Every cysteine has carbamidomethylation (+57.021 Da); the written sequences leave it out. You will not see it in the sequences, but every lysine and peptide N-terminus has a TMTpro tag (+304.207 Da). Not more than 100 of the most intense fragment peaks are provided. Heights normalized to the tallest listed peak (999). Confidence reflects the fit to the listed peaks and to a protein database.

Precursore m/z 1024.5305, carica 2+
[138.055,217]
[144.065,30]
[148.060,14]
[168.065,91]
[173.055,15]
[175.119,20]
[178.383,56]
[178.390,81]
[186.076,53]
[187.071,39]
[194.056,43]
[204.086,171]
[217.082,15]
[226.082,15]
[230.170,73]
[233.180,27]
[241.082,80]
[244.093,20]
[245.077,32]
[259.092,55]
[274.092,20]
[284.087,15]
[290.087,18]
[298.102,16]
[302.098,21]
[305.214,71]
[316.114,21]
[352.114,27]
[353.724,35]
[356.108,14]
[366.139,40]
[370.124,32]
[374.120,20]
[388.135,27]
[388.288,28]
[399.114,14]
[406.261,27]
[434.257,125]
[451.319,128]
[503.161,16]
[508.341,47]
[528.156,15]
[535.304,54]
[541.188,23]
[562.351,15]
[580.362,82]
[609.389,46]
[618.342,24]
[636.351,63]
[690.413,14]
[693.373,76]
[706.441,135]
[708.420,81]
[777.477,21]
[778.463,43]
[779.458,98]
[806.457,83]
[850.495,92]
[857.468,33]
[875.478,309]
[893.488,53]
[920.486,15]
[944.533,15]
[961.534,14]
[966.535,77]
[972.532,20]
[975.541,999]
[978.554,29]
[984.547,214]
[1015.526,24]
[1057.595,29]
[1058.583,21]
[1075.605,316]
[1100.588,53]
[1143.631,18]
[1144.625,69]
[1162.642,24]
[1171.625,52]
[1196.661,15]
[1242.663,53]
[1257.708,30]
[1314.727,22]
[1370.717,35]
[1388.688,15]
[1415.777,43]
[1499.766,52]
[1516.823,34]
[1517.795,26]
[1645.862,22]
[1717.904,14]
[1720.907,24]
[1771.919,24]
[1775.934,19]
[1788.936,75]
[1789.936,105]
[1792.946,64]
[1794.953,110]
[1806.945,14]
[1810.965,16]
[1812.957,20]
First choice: ETTGLS[+79.9663]PQAAQEK
Estimated probability: 99%
Source protein: Zinc finger protein with KRAB and SCAN domains 1 (Zkscan1, Q8BGS3); Residues whose order the peaks leave open: none
Fragment annotation:
305.214  tag ion
406.261  a1
434.257  b1
451.319  y1
535.304  b2
562.351  y2-H2O
580.362  y2
618.342  b3-H2O
636.351  b3
690.413  y3-H2O
693.373  b4
708.420  y3
778.463  a5
779.458  y4
806.457  b5
850.495  y5
875.478  b6-H3PO4
961.534  y6-NH3
972.532  b7-H3PO4
975.541  precursor-H3PO4^2
978.554  y6
1015.526  precursor-H2O^2
1057.595  y7-H2O
1058.583  y7-NH3
1075.605  y7
1100.588  b8-H3PO4
1144.625  y8-H3PO4
1171.625  b9-H3PO4
1242.663  b10-H3PO4
1257.708  y9-H3PO4
1314.727  y10-H3PO4
1370.717  b11-H3PO4
1415.777  y11-H3PO4
1499.766  b12-H3PO4
1516.823  y12-H3PO4

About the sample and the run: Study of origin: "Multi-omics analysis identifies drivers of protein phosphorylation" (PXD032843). The sample originates from Mus musculus. Sample details: strain: Collaborative Cross strains (mixed in multiplex); material: kidney; treatment: fasted 6 hours; extract: Fe-NTA phosphopeptide enrichment; multiplexed samples: male and female mice of 58 Collaborative Cross strains plus pooled reference. Digested with trypsin. Fragmentation used: HCD.